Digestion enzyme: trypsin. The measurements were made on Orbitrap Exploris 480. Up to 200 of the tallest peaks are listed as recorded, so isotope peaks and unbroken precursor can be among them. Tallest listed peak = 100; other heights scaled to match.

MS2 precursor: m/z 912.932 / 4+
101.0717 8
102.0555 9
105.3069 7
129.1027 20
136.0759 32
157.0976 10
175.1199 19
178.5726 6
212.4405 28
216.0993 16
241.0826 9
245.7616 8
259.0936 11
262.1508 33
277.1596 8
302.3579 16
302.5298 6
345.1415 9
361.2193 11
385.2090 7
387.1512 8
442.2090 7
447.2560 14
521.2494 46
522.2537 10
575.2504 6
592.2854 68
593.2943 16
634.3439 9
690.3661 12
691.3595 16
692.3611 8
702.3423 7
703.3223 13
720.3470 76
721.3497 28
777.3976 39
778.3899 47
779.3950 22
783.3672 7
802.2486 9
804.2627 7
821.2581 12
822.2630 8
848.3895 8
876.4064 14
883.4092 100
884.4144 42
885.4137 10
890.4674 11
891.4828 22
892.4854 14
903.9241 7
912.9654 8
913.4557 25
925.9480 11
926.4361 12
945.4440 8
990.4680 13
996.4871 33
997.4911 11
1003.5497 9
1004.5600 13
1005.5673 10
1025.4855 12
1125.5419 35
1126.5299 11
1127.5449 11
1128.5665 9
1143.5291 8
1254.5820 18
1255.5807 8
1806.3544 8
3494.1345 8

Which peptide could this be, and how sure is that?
{"LKDIMNDDKTIDYEGVESLSQEELYQAC[+57.0215]VSR": "secure, 98%"}

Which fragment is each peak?
101.0717 -> imm(Q), 102.0555 -> imm(E), 129.1027 -> int GV-CO, 136.0759 -> imm(Y), 157.0976 -> int GV, 175.1199 -> y1, 216.0993 -> int SQ, 241.0826 -> int EE-H2O, 259.0936 -> int EE, 262.1508 -> y2, 345.1415 -> int SQE, 361.2193 -> y3, 387.1512 -> int QEE, 442.2090 -> y7++, 521.2494 -> y4, 522.2537 -> y4 M+1, 592.2854 -> y5, 593.2943 -> y5 M+1, 702.3423 -> y6-H2O, 703.3223 -> y6-NH3, 720.3470 -> y6, 721.3497 -> y6 M+1, 876.4064 -> b15++, 883.4092 -> y7, 884.4144 -> y7 M+1, 885.4137 -> y7 M+2, 925.9480 -> b16++, 945.4440 -> b8, 990.4680 -> b17++, 996.4871 -> y8, 997.4911 -> y8 M+1, 1125.5419 -> y9, 1254.5820 -> y10, 1255.5807 -> y10 M+1